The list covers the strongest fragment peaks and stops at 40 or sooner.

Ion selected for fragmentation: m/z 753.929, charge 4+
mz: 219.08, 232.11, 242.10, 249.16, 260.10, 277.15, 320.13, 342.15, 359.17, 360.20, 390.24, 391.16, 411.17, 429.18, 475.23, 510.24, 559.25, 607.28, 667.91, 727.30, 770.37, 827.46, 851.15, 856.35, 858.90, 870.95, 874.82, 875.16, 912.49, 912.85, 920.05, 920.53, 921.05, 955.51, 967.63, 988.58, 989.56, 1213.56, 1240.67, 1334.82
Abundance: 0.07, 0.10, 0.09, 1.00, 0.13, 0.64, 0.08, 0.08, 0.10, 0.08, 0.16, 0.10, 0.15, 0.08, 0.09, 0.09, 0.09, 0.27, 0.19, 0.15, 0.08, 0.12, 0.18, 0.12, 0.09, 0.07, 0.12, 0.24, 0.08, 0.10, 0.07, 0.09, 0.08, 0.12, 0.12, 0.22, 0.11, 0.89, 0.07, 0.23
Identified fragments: 967.63 (y8), 1334.82 (y12), 667.91 (y12++), 920.53 (y16++), 875.16 (y24+++), 912.85 (y25+++ +L), 277.15 (b2 +YL), 390.24 (b3 +L), 249.16 (a2)
Best candidate: YLLAASFGNVHGVYK[Carboxymethyl]PGNVVLRPELLK
Estimated probability: 35%
Runners-up: another sequence or form (65%)

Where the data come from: Sample organism: Streptomyces peucetius subsp. caesius. The proteins had been digested by trypsin. The instrument was Q Exactive HF, and the fragmentation method was HCD.